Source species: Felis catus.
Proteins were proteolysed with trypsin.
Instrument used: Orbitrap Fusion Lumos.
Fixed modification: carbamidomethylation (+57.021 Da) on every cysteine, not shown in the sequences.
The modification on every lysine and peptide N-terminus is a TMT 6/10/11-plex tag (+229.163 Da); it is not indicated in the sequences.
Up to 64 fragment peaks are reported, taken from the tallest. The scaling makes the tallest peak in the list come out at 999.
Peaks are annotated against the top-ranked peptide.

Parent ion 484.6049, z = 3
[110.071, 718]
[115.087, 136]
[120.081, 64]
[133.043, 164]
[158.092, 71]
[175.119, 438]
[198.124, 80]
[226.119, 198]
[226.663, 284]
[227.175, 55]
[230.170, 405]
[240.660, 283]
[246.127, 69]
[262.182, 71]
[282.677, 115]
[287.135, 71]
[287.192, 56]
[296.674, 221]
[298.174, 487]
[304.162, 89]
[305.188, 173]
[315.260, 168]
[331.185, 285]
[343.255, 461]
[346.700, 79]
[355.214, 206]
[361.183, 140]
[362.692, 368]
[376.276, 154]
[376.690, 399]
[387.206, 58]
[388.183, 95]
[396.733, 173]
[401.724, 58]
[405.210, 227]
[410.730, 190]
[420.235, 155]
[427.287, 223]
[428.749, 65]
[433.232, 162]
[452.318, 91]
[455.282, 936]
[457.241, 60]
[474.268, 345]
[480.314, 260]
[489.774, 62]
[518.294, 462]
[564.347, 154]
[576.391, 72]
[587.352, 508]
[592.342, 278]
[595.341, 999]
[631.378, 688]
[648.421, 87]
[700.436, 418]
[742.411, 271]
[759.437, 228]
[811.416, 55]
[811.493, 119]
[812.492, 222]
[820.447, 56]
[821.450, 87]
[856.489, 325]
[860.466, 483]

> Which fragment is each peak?
imm H = 110.071, imm C(cam) = 133.043, y1-17 = 158.092, y1 = 175.119, cleaved tag = 230.170, y2-17 = 287.135, b1 = 287.192, b4^2+ = 296.674, y2 = 304.162, y3 = 361.183, b5^2+ = 376.690, internal-CLL = 387.206, a3 = 427.287, b6^2+ = 433.232, b3 = 455.282, y4-17 = 457.241, y4 = 474.268, b7^2+ = 489.774, a4 = 564.347, y5 = 587.352, b4 = 592.342, y6 = 700.436, y7 = 860.466

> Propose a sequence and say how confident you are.
GPAHCLLLGER
Match confidence: 99%
Likely interfering peptide: IHDPQLLTER (3+), giving y3 = 405.210, b2 = 480.314, y4 = 518.294, b3 = 595.341, y5 = 631.378, y6 = 759.437, b5 = 820.447, y7 = 856.489